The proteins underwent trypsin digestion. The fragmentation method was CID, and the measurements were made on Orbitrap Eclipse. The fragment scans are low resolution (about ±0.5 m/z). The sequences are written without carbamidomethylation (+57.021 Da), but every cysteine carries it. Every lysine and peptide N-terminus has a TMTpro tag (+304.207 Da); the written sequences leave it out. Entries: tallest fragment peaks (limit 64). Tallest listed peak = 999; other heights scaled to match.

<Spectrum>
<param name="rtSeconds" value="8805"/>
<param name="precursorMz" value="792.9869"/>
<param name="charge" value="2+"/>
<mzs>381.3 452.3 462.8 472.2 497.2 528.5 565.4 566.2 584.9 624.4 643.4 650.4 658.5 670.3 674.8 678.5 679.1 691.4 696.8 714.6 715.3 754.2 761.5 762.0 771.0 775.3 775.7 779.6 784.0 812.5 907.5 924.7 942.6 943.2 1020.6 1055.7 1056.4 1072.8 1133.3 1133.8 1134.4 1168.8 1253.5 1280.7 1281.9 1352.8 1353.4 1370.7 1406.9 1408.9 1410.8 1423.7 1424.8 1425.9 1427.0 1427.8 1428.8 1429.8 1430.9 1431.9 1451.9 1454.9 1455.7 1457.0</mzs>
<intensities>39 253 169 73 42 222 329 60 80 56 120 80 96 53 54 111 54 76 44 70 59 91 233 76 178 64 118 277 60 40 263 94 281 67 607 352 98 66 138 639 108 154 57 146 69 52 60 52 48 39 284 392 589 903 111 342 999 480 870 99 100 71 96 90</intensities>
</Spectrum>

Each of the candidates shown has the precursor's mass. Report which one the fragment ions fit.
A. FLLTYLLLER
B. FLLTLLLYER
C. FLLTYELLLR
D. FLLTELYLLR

A, i.e. FLLTYLLLER.

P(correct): 99%
Peak identities: 452.3 (b1), 565.4 (b2), 643.4 (y5), 650.4 (a3), 678.5 (b3), 761.5 (b4-H2O), 779.6 (b4), 784.0 (parent-H2O 2+), 907.5 (y7), 942.6 (b5), 1020.6 (y8), 1055.7 (b6), 1133.8 (y9), 1168.8 (b7), 1410.8 (b9)